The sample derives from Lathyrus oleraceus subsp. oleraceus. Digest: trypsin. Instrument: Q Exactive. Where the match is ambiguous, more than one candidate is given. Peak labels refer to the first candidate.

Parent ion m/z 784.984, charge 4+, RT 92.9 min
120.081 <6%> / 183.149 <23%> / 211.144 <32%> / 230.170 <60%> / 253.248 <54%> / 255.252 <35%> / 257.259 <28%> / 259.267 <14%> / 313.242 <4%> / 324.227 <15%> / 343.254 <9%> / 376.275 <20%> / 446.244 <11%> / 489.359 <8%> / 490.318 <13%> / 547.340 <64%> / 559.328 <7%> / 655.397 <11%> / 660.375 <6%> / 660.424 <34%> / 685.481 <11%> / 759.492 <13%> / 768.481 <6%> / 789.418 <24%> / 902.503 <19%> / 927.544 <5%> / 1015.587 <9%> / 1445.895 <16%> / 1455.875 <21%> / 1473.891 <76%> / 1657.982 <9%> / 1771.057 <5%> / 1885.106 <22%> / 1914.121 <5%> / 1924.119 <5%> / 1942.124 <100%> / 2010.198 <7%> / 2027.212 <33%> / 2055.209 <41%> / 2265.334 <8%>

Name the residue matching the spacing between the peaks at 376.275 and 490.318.
The gap is 114.043, which matches asparagine (N), residue mass 114.043.

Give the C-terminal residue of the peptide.
Residue: lysine (K).

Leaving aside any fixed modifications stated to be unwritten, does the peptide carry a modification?
Yes, as follows: a TMT 6/10/11-plex tag on the N-terminus, a TMT 6/10/11-plex tag on K9 and a TMT 6/10/11-plex tag on K23.

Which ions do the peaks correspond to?
m/z 376.28: y1
m/z 490.32: y2
m/z 547.34: y3
m/z 660.42: y4
m/z 759.49: y5
m/z 446.24: b2
m/z 559.33: b3
m/z 660.38: b4
m/z 789.42: b5
m/z 902.50: b6
m/z 1015.59: b7
m/z 1473.89: b9
m/z 1657.98: b11
m/z 1771.06: b12
m/z 1885.11: b13
m/z 1942.12: b14
m/z 2055.21: b15
m/z 2265.33: b17
m/z 1455.88: b9-H2O
m/z 1924.12: b14-H2O
m/z 1445.90: a9
m/z 1914.12: a14
m/z 2027.21: a15
m/z 183.15: internal IP-CO
m/z 211.14: internal IP
m/z 324.23: internal IPL
m/z 685.48: internal LLTK(tmt)
m/z 230.17: intact tag

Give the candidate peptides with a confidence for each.
1. (tmt)-SELTELLTK(tmt)PSLNGIPLLVLGNK(tmt) (firm, 99%)

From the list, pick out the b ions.
b2, b3, b4, b5, b6, b7, b9, b11, b12, b13, b14, b15 and b17.

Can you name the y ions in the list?
y1, y2, y3, y4 and y5.

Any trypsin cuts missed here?
No site was missed.

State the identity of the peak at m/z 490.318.
Identity of m/z 490.318: y2 - the last 2 residues (NK), charge 1+.